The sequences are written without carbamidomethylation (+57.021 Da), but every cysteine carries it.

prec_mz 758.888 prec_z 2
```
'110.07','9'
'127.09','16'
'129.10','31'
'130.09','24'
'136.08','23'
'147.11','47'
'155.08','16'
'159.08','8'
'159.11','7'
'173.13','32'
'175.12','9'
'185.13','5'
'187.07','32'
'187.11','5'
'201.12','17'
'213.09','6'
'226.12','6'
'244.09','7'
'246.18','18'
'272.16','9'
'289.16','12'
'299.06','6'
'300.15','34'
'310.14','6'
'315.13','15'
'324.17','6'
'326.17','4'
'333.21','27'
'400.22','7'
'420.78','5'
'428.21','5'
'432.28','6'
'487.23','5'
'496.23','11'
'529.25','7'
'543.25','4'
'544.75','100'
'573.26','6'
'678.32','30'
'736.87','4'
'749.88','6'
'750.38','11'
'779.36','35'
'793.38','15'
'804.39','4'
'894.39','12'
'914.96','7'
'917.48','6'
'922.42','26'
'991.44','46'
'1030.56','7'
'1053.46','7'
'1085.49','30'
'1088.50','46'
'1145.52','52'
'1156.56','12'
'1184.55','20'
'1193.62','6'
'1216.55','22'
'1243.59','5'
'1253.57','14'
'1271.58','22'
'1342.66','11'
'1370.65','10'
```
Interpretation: TVASRYDEYVSVK (prob. 0.99)
Formula: C67H105N17O23; Monoisotopic mass: 1515.7569 Da; Intensity explained: 39%; Backbone bonds with an ion: 8 of 12; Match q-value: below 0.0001; Order not fixed by the main ion series: T1-V2, S4-D7
Annotation: 147.11 = y1, 173.13 = a2, 129.10 = y1-H2O, 1085.49 = b9, 333.21 = y3, 922.42 = b8, 130.09 = y1-NH3, 136.08 = immonium Y, 1271.58 = b11, 1184.55 = b10, 246.18 = y2, 201.12 = b2, 793.38 = b7, 1253.57 = b11-H2O, 1156.56 = a10, 1342.66 = a12, 1370.65 = b12, 272.16 = b3, 749.88 = precursor-H2O(2+), 432.28 = y4, 1243.59 = a11, 543.25 = b9(2+)

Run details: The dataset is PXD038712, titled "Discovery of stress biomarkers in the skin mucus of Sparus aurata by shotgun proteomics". The specimen is from Sparus aurata. Sample conditions: material: skin mucus; treatment: hypoxia. Proteins were subjected to digestion with trypsin. Run on Q Exactive.